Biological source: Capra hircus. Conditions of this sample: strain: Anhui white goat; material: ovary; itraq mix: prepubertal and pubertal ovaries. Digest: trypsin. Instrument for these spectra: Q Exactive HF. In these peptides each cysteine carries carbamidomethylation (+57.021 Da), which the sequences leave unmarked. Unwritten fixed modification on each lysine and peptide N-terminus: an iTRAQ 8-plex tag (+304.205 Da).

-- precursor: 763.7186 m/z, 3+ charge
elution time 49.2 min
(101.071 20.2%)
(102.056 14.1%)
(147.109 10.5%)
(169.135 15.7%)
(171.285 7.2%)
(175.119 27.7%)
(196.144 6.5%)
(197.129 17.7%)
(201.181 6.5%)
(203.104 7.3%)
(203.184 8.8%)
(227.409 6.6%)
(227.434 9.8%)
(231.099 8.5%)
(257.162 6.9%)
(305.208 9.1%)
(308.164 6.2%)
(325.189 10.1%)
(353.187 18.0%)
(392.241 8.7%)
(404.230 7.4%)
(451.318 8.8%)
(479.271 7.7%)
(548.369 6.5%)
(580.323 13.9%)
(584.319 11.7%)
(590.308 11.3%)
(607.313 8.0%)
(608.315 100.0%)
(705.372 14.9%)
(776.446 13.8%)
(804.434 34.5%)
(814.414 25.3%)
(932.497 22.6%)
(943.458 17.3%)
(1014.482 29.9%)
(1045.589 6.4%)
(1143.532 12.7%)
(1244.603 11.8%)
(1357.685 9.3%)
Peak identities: y1 (175.119); y4 (584.319); y6 (814.414); y7 (943.458); y8 (1014.482); y9 (1143.532); y10 (1244.603); y11 (1357.685); b1 (392.241); b2 (479.271); b3 (608.315); b4 (705.372); b5 (804.434); b6 (932.497); b7 (1045.589); y2-NH3 (257.162); y3-NH3 (404.230); b3-H2O (590.308); a3 (580.323); a5 (776.446); int. PV-CO (169.135); int. PV (197.129); int. TE-CO (203.104); int. TE (231.099); int. PVQ (325.189); immonium Q (101.071); immonium E (102.056)
Best candidate: SSEPVQLTEAETEYFVR
How sure: 0.99
Modified residues: only the fixed ones
Monoisotopic mass: 2288.1479 Da
Error: -6.1 ppm
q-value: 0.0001
Precursor neutral mass: 2288.134 Da
Order not shown by the fragments: T12-E13, Y14-V16